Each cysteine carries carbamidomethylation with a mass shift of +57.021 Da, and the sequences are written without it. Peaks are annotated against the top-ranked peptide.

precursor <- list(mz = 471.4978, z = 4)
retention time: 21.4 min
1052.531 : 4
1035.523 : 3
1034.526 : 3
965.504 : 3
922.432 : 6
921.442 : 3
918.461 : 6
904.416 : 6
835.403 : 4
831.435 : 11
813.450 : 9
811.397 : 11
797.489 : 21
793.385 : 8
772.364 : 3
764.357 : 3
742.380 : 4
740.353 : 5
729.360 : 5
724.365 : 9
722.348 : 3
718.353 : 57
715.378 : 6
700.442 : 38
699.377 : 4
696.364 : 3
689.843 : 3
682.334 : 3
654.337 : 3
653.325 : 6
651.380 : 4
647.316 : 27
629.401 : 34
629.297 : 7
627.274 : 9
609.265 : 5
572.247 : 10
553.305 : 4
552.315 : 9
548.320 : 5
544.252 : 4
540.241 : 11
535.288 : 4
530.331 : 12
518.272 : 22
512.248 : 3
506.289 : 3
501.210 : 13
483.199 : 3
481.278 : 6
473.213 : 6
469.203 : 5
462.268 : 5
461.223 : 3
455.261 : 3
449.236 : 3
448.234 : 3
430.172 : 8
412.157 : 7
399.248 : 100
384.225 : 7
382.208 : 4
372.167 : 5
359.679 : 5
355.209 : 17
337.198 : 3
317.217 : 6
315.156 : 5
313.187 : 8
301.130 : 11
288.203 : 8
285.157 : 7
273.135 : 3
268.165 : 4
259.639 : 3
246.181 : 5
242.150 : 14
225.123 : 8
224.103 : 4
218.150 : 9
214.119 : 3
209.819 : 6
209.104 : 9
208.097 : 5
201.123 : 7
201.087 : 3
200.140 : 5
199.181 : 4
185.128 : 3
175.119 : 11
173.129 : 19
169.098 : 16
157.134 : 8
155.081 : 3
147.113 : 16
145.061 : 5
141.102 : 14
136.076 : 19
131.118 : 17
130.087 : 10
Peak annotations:
147.113  y1
218.150  y2
355.209  y3
518.272  y4
259.639  y4^2+
647.316  y5
718.353  y6
359.679  y6^2+
831.435  y7
918.461  y8
729.360  y14^2+
242.150  b2
313.187  b3
965.504  b10
1052.531  b11
130.087  y1-NH3
200.140  y2-H2O
201.123  y2-NH3
337.198  y3-H2O
629.297  y5-H2O
315.156  y5-H2O^2+
225.123  b2-NH3
382.208  b7-NH3^2+
1034.526  b11-H2O
372.167  internal-YHA
430.172  internal-EYH
501.210  internal-AEYH
136.076  immonium Y
1035.523  b11-H2O M+1
ID: LQALKED[Dehydrated]GGASLAEYHAK
Estimated confidence: leaning, 70%
Next best: LQALKE[Dehydrated]DGGASLAEYHAK, doubtful, 15%
Same sequence; the site is what is uncertain.

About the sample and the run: The sample comes from Ursus arctos arctos. Sample conditions: material: blood plasma (EDTA); extract: 50K MWCO filter permeate. The proteins underwent trypsin digestion. The instrument was Q Exactive HF, and the fragmentation method was HCD.